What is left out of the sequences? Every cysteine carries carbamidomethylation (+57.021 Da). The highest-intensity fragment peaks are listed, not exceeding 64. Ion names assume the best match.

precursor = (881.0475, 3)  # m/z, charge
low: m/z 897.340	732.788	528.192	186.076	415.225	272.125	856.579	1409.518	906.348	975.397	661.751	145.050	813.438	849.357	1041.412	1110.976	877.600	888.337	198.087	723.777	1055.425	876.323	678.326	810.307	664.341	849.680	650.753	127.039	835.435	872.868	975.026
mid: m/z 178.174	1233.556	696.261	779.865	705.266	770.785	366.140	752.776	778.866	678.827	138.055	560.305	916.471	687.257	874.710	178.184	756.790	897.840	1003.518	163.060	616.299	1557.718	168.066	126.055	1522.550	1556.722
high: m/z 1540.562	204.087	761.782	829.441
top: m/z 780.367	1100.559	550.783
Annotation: 560.305 -> y6; 829.441 -> y9 +PAT; 415.225 -> y9 2+; 916.471 -> y10 +S; 1100.559 -> y12 +PS; 550.783 -> y12 2+; 616.299 -> y13 2+ +M; 1110.976 -> y22 2+; 661.751 -> b13 2+; 1409.518 -> b14 +S; 705.266 -> b14 2+; 1540.562 -> b15 +M; 770.785 -> b15 2+; 906.348 -> b18 2+ +PSS; 696.261 -> b14-H2O 2+; 1522.550 -> b15-H2O; 761.782 -> b15-H2O 2+; 810.307 -> b16-H2O 2+; 897.340 -> b18-H2O 2+; 897.840 -> b18-NH3 2+; 874.710 -> prec-H2O 3+; 272.125 -> internal-PSS
Suggested sequence: SSSSASQSN[Deamidated]HSCTSMPSSPATPASGTK isolated at M+1
Assignment confidence: favoured, 65%
Not ruled out: SSSSASQ[Deamidated]SNHSCTSMPSSPATPASGTK isolated at M+1 - outside chance, 15%
Measured neutral mass: 2640.121 Da (M+1 peak)

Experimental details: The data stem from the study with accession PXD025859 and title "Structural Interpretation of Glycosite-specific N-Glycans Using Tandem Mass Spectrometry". Experimental condition: organism: Mus musculus; material: brain; treatment: hexosaminidase. Peptides were generated by digestion with trypsin. Tandem mass spectra were obtained on Orbitrap Fusion Lumos by means of HCD fragmentation.